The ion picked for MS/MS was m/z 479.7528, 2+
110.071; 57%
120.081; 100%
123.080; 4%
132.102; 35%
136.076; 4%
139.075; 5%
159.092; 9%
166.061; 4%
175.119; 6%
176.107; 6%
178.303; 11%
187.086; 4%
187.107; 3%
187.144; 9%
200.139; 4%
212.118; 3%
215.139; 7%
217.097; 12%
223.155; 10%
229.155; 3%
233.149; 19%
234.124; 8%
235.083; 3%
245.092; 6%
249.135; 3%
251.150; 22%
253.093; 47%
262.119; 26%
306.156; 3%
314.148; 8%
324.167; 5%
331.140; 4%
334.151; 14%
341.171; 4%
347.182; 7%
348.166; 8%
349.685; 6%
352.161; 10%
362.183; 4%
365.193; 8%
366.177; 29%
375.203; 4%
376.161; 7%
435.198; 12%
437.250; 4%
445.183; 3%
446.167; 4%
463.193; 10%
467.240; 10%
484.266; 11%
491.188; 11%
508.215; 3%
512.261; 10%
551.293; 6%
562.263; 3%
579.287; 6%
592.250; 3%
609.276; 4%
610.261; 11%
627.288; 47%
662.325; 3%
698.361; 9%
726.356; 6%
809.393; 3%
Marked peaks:
y1 +L	132.102
y2 +T	233.149
b2 +FN	262.119
b3 +L	375.203
b4 +H	512.261
b5 +D	627.288
b5^2+	314.148
b6 +V	726.356
y2-H2O	215.139
b2-NH3	245.092
b5-H2O	609.276
b5-NH3	610.261
b7-H2O	809.393
a2	234.124
a4	484.266
a6	698.361
int(LH-CO)	223.155
int(LH)	251.150
int(HD)	253.093
int(HDV)	352.161
int(NLH)	365.193
int(LHD)	366.177
immonium H	110.071
immonium F	120.081
Possible identities:
1) FNLHDVTL, probability 99%
Modified residues: none
Calculated mass: 957.4920 Da
Precursor error: -1.0 ppm
Intensity explained: 68%
Bonds covered: 6 of 7
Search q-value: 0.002
Observed mass: 957.491 Da
Cleavage: one end was not made by the enzyme

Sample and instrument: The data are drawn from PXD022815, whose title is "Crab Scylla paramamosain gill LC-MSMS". Sampled organism(s): Scylla paramamosain. The digesting enzyme was trypsin. Spectra from Orbitrap Fusion Lumos, fragmentation method HCD.